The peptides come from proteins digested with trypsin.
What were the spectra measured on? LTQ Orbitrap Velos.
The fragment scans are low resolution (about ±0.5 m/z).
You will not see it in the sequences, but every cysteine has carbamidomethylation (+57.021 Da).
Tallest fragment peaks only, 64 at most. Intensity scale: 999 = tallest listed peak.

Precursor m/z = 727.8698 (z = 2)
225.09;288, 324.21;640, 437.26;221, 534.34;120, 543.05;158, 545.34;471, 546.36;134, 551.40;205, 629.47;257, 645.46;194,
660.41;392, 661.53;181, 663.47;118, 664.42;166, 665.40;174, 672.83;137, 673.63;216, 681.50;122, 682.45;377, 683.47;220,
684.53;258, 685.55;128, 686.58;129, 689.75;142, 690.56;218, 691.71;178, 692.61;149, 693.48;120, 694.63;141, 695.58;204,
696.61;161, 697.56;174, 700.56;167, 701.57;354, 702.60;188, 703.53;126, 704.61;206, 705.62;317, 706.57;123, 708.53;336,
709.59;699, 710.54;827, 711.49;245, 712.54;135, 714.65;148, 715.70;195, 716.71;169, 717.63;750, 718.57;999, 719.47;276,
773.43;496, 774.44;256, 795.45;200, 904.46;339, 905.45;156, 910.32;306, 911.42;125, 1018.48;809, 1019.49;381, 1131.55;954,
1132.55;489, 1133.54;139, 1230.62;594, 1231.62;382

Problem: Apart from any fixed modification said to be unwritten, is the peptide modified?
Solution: No, none.

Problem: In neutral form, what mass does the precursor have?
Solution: Neutral mass: 1453.725 Da; formula: (m/z − 1.00728) × 2.

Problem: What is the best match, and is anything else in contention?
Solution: SHVINMLDGEALR
Conf.: 99%
Next best: none

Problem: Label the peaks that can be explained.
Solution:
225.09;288 b2+, 324.21;640 b3+, 437.26;221 b4+, 534.34;120 b5-NH3+, 543.05;158 unassigned, 545.34;471 y5+, 546.36;134 y5+ isotope, 551.40;205 b5+, 629.47;257 unassigned, 645.46;194 unassigned,
660.41;392 y6+, 661.53;181 y6+ isotope, 663.47;118 unassigned, 664.42;166 b6-H2O+, 665.40;174 b6-NH3+, 672.83;137 unassigned, 673.63;216 unassigned, 681.50;122 unassigned, 682.45;377 b6+, 683.47;220 b6+ isotope,
684.53;258 y12++, 685.55;128 unassigned, 686.58;129 unassigned, 689.75;142 unassigned, 690.56;218 unassigned, 691.71;178 unassigned, 692.61;149 unassigned, 693.48;120 unassigned, 694.63;141 unassigned, 695.58;204 unassigned,
696.61;161 unassigned, 697.56;174 unassigned, 700.56;167 unassigned, 701.57;354 unassigned, 702.60;188 unassigned, 703.53;126 unassigned, 704.61;206 unassigned, 705.62;317 unassigned, 706.57;123 unassigned, 708.53;336 unassigned,
709.59;699 unassigned, 710.54;827 unassigned, 711.49;245 unassigned, 712.54;135 unassigned, 714.65;148 unassigned, 715.70;195 unassigned, 716.71;169 unassigned, 717.63;750 unassigned, 718.57;999 p-H2O++, 719.47;276 unassigned,
773.43;496 y7+, 774.44;256 y7+ isotope, 795.45;200 b7+, 904.46;339 y8+, 905.45;156 y8+ isotope, 910.32;306 b8+, 911.42;125 b8+ isotope, 1018.48;809 y9+, 1019.49;381 y9+ isotope, 1131.55;954 y10+,
1132.55;489 y10+ isotope, 1133.54;139 unassigned, 1230.62;594 y11+, 1231.62;382 y11+ isotope